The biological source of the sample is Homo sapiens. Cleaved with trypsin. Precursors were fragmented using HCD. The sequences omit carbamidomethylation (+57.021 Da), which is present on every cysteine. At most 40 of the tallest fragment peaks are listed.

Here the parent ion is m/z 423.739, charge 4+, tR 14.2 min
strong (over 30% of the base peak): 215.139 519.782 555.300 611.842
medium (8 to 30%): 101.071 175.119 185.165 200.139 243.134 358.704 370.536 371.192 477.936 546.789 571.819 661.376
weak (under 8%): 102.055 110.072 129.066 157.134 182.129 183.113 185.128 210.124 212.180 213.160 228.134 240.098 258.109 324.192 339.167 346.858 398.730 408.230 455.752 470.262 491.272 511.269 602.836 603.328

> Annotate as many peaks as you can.
* 101.07 = imm(Q)
* 102.06 = imm(E)
* 110.07 = imm(H)
* 129.07 = int. AG
* 157.13 = int. IA-CO
* 175.12 = y1
* 185.13 = int. IA
* 185.17 = int. VI-CO
* 200.14 = int. QV-CO
* 213.16 = int. VI
* 215.14 = a2
* 228.13 = int. QV
* 240.10 = int. EQ-H2O
* 243.13 = b2
* 258.11 = int. EQ
* 346.86 = y10 3+
* 370.54 = y11 3+
* 371.19 = b3
* 398.73 = y7 2+
* 408.23 = y12 3+
* 455.75 = y8 2+
* 470.26 = b4
* 491.27 = y9 2+
* 511.27 = y10-NH3 2+
* 519.78 = y10 2+
* 546.79 = y11-NH3 2+
* 555.30 = y11 2+
* 602.84 = y12-H2O 2+
* 603.33 = y12-NH3 2+
* 611.84 = y12 2+
* 661.38 = y13 2+

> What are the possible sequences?
LEQVIAGANHSGAIRR - 99%

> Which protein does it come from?
Paraneoplastic antigen Ma1 (PNMA1, Q8ND90), residues 291 to 306.

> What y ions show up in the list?
y1, y7, y8, y9, y10, y11, y12 and y13.

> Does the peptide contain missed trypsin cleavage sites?
Yes; the enzyme missed 1, after R15.